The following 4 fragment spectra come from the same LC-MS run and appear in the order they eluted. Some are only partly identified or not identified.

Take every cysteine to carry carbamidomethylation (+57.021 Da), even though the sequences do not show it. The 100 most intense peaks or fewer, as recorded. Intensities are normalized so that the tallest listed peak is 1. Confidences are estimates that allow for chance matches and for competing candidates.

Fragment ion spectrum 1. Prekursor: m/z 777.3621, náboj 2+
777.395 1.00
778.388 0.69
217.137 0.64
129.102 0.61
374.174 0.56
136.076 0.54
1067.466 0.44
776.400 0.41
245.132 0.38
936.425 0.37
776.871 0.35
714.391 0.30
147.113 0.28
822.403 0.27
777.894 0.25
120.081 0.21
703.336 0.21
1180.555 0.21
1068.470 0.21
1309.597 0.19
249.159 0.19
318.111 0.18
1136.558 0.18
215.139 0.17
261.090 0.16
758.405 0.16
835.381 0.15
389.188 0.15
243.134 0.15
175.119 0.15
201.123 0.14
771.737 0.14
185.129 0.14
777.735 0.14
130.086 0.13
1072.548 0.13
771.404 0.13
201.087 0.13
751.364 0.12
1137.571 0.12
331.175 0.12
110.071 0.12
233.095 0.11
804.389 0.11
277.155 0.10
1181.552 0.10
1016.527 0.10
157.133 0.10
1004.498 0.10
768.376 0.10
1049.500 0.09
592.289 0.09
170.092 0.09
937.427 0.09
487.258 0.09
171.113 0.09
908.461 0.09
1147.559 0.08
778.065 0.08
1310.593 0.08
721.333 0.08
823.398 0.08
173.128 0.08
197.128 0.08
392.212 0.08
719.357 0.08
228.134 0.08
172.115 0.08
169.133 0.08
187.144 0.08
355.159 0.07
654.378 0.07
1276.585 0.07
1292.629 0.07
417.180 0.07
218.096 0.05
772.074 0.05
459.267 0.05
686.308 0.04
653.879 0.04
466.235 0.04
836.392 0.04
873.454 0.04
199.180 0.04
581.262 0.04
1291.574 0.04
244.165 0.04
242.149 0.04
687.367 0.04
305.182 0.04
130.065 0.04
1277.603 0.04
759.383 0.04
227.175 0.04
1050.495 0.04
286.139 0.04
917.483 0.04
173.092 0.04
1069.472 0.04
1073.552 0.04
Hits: no peptide assigned

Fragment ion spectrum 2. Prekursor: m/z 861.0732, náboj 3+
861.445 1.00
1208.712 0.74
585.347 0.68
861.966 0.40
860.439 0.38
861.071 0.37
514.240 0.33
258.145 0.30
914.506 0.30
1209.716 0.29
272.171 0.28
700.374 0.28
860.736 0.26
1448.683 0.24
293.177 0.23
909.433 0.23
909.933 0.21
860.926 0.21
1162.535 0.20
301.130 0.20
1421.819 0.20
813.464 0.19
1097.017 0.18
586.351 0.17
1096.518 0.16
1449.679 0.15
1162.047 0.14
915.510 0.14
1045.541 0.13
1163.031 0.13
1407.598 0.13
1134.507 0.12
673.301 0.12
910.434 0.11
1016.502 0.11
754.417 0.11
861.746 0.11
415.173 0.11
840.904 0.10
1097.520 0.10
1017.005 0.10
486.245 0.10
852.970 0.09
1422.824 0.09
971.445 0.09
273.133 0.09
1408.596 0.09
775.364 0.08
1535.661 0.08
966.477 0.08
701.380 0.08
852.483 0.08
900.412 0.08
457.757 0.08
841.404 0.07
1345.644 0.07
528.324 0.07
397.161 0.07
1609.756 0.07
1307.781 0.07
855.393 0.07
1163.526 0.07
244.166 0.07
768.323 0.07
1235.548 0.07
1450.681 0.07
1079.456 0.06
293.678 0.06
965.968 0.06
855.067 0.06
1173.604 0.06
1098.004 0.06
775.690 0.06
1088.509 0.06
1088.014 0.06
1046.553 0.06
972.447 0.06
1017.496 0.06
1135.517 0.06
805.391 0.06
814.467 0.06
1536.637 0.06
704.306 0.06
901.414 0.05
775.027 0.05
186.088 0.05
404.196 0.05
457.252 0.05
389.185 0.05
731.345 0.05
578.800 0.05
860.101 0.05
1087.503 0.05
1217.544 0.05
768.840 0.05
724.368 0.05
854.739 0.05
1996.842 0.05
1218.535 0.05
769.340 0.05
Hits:
* SGIMCTIHAYTGDQMTLDGPQRK via the M+1 peak (almost certain)
Ion assignments: 528.324 = y4 | 585.347 = y5 | 293.177 = y5(2+) | 700.374 = y6 | 813.464 = y7 | 914.506 = y8 | 457.757 = y8(2+) | 1045.541 = y9 | 1173.604 = y10 | 1345.644 = y12 | 1609.756 = y14 | 805.391 = y14(2+) | 840.904 = y15(2+) | 909.433 = y16(2+) | 965.968 = y17(2+) | 1016.502 = y18(2+) | 1096.518 = y19(2+) | 1162.047 = y20(2+) | 775.027 = y20(3+) | 258.145 = b3 | 389.185 = b4 | 900.412 = b8 | 971.445 = b9 | 1134.507 = b10 | 1235.548 = b11 | 1407.598 = b13 | 704.306 = b13(2+) | 1535.661 = b14 | 768.323 = b14(2+) | 1217.544 = b22(2+) | 578.800 = y10-NH3(2+) | 1087.503 = y19-H2O(2+) | 854.739 = prec-H2O(3+) | 860.736 = prec(3+) | 293.678 = y5(2+)+i | 586.351 = y5+i | 701.380 = y6+i | 775.364 = y20(3+)+i | 814.467 = y7+i | 841.404 = y15(2+)+i | 855.067 = prec-H2O(3+)+i | 861.071 = prec(3+)+i | 901.414 = b8+i | 909.933 = y16(2+)+i | 910.434 = y16(2+)+2i | 915.510 = y8+i | 966.477 = y17(2+)+i | 972.447 = b9+i | 1017.005 = y18(2+)+i | 1088.014 = y19-H2O(2+)+i | 1088.509 = y19-H2O(2+)+2i | 1097.017 = y19(2+)+i | 1097.520 = y19(2+)+2i | 1135.517 = b10+i | 1408.596 = b13+i

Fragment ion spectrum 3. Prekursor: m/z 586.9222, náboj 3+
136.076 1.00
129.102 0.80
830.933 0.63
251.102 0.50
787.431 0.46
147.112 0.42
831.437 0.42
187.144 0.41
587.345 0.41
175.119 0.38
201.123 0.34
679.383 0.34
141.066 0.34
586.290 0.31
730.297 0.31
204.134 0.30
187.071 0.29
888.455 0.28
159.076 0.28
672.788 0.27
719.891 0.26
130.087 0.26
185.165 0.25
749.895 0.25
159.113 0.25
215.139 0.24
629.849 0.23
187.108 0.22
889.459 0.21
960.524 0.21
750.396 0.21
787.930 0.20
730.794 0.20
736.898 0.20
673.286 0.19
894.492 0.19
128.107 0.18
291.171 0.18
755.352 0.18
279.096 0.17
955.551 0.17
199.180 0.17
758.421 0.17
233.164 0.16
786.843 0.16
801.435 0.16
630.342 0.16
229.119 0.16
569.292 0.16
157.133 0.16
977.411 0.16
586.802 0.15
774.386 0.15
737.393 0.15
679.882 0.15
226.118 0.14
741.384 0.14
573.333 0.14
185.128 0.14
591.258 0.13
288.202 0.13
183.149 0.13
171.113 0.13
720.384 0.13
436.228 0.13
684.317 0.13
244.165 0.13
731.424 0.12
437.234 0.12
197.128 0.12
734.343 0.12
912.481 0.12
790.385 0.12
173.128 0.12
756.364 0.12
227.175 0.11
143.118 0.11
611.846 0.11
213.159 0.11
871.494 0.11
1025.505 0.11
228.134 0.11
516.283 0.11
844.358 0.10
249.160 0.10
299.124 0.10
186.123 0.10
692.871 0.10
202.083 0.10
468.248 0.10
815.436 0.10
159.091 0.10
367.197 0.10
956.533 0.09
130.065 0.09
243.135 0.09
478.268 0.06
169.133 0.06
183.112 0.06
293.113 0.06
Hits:
* ADIDYGFAEADTTYGK plus a sodium ion in place of a proton (+21.982 Da), site not determined (highly likely)
Ion assignments: 147.112 = y1 | 204.134 = y2 | 367.197 = y3 | 468.248 = y4 | 569.292 = y5 | 684.317 = y6 | 755.352 = y7 | 977.411 = y9 | 591.258 = y11(2+) | 672.788 = y12(2+) | 730.297 = y13(2+) | 786.843 = y14(2+) | 844.358 = y15(2+) | 187.071 = b2 | 129.102 = y1-H2O | 130.087 = y1-NH3 | 186.123 = y2-H2O | 187.108 = y2-NH3 | 159.076 = a2 | 136.076 = immonium Y | 673.286 = y12(2+)+i | 730.794 = y13(2+)+i

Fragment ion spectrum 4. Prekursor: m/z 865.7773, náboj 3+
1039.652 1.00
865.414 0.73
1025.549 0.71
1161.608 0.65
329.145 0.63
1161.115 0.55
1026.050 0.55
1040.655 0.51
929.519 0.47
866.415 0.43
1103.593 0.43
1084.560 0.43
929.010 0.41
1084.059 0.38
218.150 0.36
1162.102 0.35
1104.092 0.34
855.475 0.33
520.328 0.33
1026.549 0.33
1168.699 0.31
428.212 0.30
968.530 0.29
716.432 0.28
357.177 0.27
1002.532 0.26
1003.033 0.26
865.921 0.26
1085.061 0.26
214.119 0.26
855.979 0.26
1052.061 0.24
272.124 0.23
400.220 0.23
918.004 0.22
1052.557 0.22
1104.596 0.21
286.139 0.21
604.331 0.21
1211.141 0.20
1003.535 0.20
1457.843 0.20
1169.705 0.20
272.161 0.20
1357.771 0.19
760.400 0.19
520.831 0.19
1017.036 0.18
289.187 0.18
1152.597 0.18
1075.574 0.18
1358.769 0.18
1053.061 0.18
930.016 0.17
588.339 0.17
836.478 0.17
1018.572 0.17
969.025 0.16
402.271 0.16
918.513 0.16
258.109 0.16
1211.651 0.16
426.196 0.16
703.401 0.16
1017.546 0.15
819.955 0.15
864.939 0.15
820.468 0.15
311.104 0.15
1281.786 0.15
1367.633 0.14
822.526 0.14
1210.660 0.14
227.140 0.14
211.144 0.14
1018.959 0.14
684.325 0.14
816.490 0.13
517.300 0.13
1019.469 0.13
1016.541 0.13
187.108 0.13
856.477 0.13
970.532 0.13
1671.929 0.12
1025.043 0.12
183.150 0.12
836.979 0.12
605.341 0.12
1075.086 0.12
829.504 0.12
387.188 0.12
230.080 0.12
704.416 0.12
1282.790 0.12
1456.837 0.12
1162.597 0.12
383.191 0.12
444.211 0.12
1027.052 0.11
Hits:
* AAADVYM(ox)FANDQLEPLIKAN(deam)AIAK via the M+1 peak (about even)
Ion assignments: 218.150 = y2 | 402.271 = y4 | 517.300 = y5 | 588.339 = y6 | 716.432 = y7 | 829.504 = y8 | 1039.652 = y10 | 520.328 = y10(2+) | 1168.699 = y11 | 1281.786 = y12 | 819.955 = y15(2+) | 855.475 = y16(2+) | 929.010 = y17(2+) | 1002.532 = y18(2+) | 1084.059 = y19(2+) | 214.119 = b3 | 329.145 = b4 | 428.212 = b5 | 970.532 = y18-CH4SO(2+) | 1052.061 = y19-CH4SO(2+) | 400.220 = a5 | 258.109 = int(AAD) | 286.139 = int(ADV) | 357.177 = int(DQL) | 520.831 = y10(2+)+i | 855.979 = y16(2+)+i | 856.477 = y16(2+)+2i | 929.519 = y17(2+)+i | 930.016 = y17(2+)+2i | 1003.033 = y18(2+)+i | 1003.535 = y18(2+)+2i | 1040.655 = y10+i | 1052.557 = y19-CH4SO(2+)+i | 1053.061 = y19-CH4SO(2+)+2i | 1084.560 = y19(2+)+i | 1085.061 = y19(2+)+2i | 1169.705 = y11+i | 1282.790 = y12+i

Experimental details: Protein digestion was performed with trypsin.